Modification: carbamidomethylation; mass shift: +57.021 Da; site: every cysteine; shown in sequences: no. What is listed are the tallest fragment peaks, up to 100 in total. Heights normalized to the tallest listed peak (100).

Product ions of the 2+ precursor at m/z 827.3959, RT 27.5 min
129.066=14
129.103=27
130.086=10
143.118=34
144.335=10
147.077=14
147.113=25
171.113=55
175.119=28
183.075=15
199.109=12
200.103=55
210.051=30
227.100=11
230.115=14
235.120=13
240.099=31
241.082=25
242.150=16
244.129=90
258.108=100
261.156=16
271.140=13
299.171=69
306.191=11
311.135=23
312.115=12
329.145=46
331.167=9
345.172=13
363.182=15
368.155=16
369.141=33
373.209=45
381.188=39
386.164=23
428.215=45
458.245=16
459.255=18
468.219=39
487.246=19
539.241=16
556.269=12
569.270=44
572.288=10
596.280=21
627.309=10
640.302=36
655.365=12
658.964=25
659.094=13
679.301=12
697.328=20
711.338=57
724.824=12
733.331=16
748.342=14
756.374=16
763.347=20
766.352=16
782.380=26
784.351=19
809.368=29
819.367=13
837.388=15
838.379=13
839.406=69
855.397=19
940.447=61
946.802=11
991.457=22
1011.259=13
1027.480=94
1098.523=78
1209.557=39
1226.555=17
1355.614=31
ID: VAQEQASTGAAATSHPQ
Estimated confidence: secure
Runners-up: none
Formula: C67H108N22O27
Calculated monoisotopic mass: 1652.7754 Da
Mass error: +1.1 ppm
Matched intensity: 64%
From protein: Small ribosomal subunit protein bS16m (mrps-16, Q10129)
Protein's organism: Caenorhabditis elegans
Precursor neutral mass: 1652.777 Da
Labelled peaks:
QE internal 258.108
y11 1027.480
y2 244.129
y12 1098.523
b3 299.171
y9 839.406
y10 940.447
y7 711.338
AQ internal 200.103
b2 171.113
AQE internal 329.145
b4 428.215
y5 569.270
y3 381.188
y4 468.219
y13-NH3 1209.557
y6 640.302
a2 143.118
QE-H2O internal 240.099
y14 1355.614
y8 782.380
AQE-H2O internal 311.135
QEQ internal 386.164
b9-NH3 855.397
b5-NH3 539.241
y15-H2O²⁺ 733.331
QEQ-H2O internal 368.155
TGA internal 230.115
y1-H2O 129.066
y1 147.077
GAAA internal 271.140
HP internal 235.120
b5 556.269
y2-NH3 227.100
b6 627.309

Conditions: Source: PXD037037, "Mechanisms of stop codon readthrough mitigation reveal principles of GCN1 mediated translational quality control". The study's record names Caenorhabditis elegans and Homo sapiens. Digestion of the proteins employed trypsin. Fragmentation: HCD; instrument: Q Exactive HF.